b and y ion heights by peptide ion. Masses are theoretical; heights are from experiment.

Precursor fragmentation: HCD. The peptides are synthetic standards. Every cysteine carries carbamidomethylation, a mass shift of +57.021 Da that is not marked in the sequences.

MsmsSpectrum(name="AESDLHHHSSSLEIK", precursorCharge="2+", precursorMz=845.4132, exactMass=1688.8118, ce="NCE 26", m_z=[147.113, 260.197, 587.802, 644.344, 653.289, 715.818, 745.373, 763.420, 772.360, 790.348, 900.479, 927.407, 1037.537, 1174.596, 1430.630], intensity=[5, 32, 7, 32, 39, 100, 20, 10, 60, 25, 38, 18, 37, 8, 17], label=["y1", "y2", "y10++", "y11++", "b6", "b13++", "y13++", "y7", "b14++", "b7", "y8", "b8", "y9", "y10", "b13"])

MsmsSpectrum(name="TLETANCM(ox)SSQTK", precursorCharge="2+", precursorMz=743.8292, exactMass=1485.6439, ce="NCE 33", m_z=[147.113, 215.139, 248.160, 344.182, 376.219, 429.178, 445.229, 463.251, 486.200, 516.266, 521.718, 550.283, 572.242, 630.309, 636.763, 697.319, 857.349, 971.392, 1024.407, 1042.429, 1143.477, 1272.520], intensity=[12, 100, 27, 34, 9, 4, 11, 25, 11, 2, 4, 30, 7, 2, 4, 21, 37, 55, 3, 41, 53, 41], label=["y1", "b2", "y2", "b3", "y3", "y7++", "b4", "y4", "y8++", "b5", "y9++", "y5", "y10++", "b6", "y11++", "y6", "y7", "y8", "b9", "y9", "y10", "y11"])

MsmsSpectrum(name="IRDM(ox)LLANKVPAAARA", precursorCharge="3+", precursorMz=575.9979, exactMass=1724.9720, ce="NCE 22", m_z=[270.192, 278.664, 317.193, 328.198, 379.715, 385.219, 388.230, 392.245, 415.234, 449.267, 459.267, 472.255, 484.785, 532.255, 536.303, 556.320, 585.837, 634.363, 645.339, 655.389, 669.882, 705.400, 728.901, 758.423, 829.460, 897.526, 943.503, 1071.598, 1170.666], intensity=[1, 8, 1, 5, 1, 1, 1, 1, 1, 1, 1, 1, 1, 1, 12, 89, 100, 1, 2, 9, 1, 1, 1, 3, 3, 1, 4, 3, 1], label=["b2", "y6++", "y3", "y7++", "b6++", "b3", "y4", "y8++", "b7++", "y9++", "y5", "b8++", "y10++", "b4", "b9++", "y6", "b10++", "b11++", "b5", "y7", "b12++", "b13++", "y14++", "b6", "b7", "y9", "b8", "b9", "b10"])

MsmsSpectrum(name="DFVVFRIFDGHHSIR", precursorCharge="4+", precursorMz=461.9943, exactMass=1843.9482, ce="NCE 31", m_z=[175.119, 256.651, 263.103, 288.203, 325.180, 353.691, 362.171, 375.235, 462.246, 495.269, 512.294, 528.292, 541.281, 667.338, 692.865, 742.399, 877.493], intensity=[13, 16, 22, 1, 4, 20, 2, 16, 100, 40, 25, 59, 2, 6, 12, 5, 10], label=["y1", "y4++", "b2", "y2", "y5++", "y6++", "b3", "y3", "y11+++", "y12+++", "y4", "y13+++", "y9++", "b11++", "y11++", "y12++", "b7"])

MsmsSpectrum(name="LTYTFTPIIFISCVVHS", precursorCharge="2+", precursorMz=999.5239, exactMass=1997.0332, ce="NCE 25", m_z=[215.139, 378.202, 479.250, 636.344, 686.868, 688.308, 727.366, 801.392, 948.461, 1061.545, 1271.682, 1372.729, 1519.798], intensity=[11, 3, 12, 4, 3, 17, 16, 12, 27, 10, 100, 30, 16], label=["b2", "b3", "b4", "y11++", "y12++", "y6", "b6", "y7", "y8", "y9", "y11", "y12", "y13"])

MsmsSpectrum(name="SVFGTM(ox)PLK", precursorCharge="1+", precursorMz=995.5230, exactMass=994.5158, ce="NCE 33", m_z=[147.113, 187.108, 260.197, 334.176, 357.250, 391.198, 492.245, 504.285, 605.333, 639.281, 662.354, 809.423], intensity=[12, 6, 8, 3, 100, 5, 8, 11, 6, 4, 8, 9], label=["y1", "b2", "y2", "b3", "y3", "b4", "b5", "y4", "y5", "b6", "y6", "y7"])

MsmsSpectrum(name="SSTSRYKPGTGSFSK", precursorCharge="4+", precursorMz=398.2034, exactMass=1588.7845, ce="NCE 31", m_z=[147.113, 175.071, 234.145, 263.137, 381.213, 390.698, 438.898, 454.745, 468.245, 472.581, 482.746, 501.591, 525.267, 561.781, 605.297, 614.328, 626.314, 657.844, 678.831, 683.336, 708.367, 780.389, 810.410], intensity=[79, 24, 40, 4, 16, 65, 13, 3, 26, 71, 5, 100, 41, 13, 4, 7, 41, 13, 9, 48, 5, 49, 5], label=["y1", "b2", "y2", "y5++", "y3", "y8++", "y12+++", "y9++", "y4", "y13+++", "b9++", "y14+++", "y5", "b11++", "b12++", "y11++", "y6", "y12++", "b13++", "y7", "y13++", "y8", "b7"])

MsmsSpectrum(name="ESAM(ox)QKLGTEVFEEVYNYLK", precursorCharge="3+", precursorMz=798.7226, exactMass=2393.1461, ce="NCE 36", m_z=[147.113, 217.082, 260.197, 288.119, 423.260, 537.303, 546.255, 563.213, 691.308, 700.366, 799.435, 804.392, 852.430, 928.477, 962.461, 1057.520, 1091.504, 1204.589, 1303.657], intensity=[41, 8, 32, 8, 29, 42, 9, 7, 9, 86, 100, 25, 7, 59, 11, 48, 19, 43, 9], label=["y1", "b2", "y2", "b3", "y3", "y4", "b10++", "b5", "b6", "y5", "y6", "b7", "y14++", "y7", "b9", "y8", "b10", "y9", "y10"])

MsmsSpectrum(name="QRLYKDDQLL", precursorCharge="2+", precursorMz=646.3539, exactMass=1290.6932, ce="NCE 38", m_z=[132.102, 245.186, 285.167, 398.251, 402.722, 460.235, 524.265, 561.314, 580.807, 689.409, 731.393, 804.436, 919.463, 1047.522, 1160.606], intensity=[13, 13, 30, 20, 22, 43, 15, 100, 4, 34, 2, 42, 64, 16, 1], label=["y1", "y2", "b2", "b3", "b6++", "b7++", "b8++", "b4", "b9++", "b5", "y6", "b6", "b7", "b8", "b9"])

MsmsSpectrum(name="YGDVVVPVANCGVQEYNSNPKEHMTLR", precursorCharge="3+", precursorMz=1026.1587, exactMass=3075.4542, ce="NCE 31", m_z=[175.119, 336.119, 389.251, 435.187, 520.291, 534.256, 633.324, 657.350, 786.393, 951.960, 1011.540, 1031.975, 1088.997, 1124.515, 1174.050, 1174.556, 1212.615, 1222.576, 1272.110, 1321.644, 1326.658, 1489.722, 1618.764, 1746.823], intensity=[12, 45, 5, 34, 7, 34, 10, 15, 8, 4, 18, 4, 9, 19, 4, 6, 7, 100, 21, 5, 5, 10, 4, 6], label=["y1", "b3", "y3", "b4", "y4", "b5", "b6", "y5", "y6", "y16++", "y8", "y17++", "y18++", "y19++", "y20++", "b11", "y10", "y21++", "y22++", "y23++", "y11", "y12", "y13", "y14"])

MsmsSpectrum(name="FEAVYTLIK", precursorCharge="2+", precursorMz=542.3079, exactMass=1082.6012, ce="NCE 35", m_z=[147.113, 260.197, 277.118, 348.155, 373.281, 474.329, 637.392, 736.460, 807.497, 936.540], intensity=[38, 26, 100, 36, 18, 22, 40, 23, 83, 20], label=["y1", "y2", "b2", "b3", "y3", "y4", "y5", "y6", "y7", "y8"])

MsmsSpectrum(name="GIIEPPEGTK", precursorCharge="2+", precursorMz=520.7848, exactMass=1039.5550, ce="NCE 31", m_z=[147.113, 171.113, 248.160, 266.142, 284.197, 305.182, 314.669, 413.239, 434.225, 435.732, 531.277, 628.330, 757.373, 870.457], intensity=[1, 12, 1, 1, 11, 3, 18, 3, 1, 1, 9, 100, 18, 15], label=["y1", "b2", "y2", "y5++", "b3", "y3", "y6++", "b4", "y4", "y8++", "y5", "y6", "y7", "y8"])

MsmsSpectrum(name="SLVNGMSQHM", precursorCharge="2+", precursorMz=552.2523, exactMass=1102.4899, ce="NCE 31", m_z=[150.058, 201.123, 287.117, 300.192, 345.639, 402.660, 414.235, 415.176, 452.194, 471.256, 502.208, 508.736, 633.248, 690.270, 804.313, 903.381], intensity=[1, 100, 43, 12, 1, 2, 2, 5, 2, 1, 28, 1, 10, 42, 72, 39], label=["y1", "b2", "y2", "b3", "y6++", "y7++", "b4", "y3", "y8++", "b5", "y4", "y9++", "y5", "y6", "y7", "y8"])

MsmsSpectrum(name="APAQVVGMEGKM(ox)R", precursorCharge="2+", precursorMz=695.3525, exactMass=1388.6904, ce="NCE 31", m_z=[169.097, 175.119, 240.134, 322.154, 368.193, 462.225, 467.261, 507.271, 511.760, 534.779, 566.330, 575.789, 611.308, 623.351, 636.313, 659.834, 754.392, 767.354, 824.375, 883.434, 923.444, 1022.512, 1068.551, 1150.571, 1215.586, 1221.608, 1318.661], intensity=[34, 11, 18, 5, 52, 5, 49, 16, 3, 2, 23, 15, 16, 3, 15, 53, 4, 12, 100, 3, 98, 46, 1, 14, 1, 19, 1], label=["b2", "y1", "b3", "y2", "b4", "y8++", "b5", "y4", "y9++", "b11++", "b6", "y10++", "y11++", "b7", "y5", "y12++", "b8", "y6", "y7", "b9", "y8", "y9", "b11", "y10", "b12", "y11", "y12"])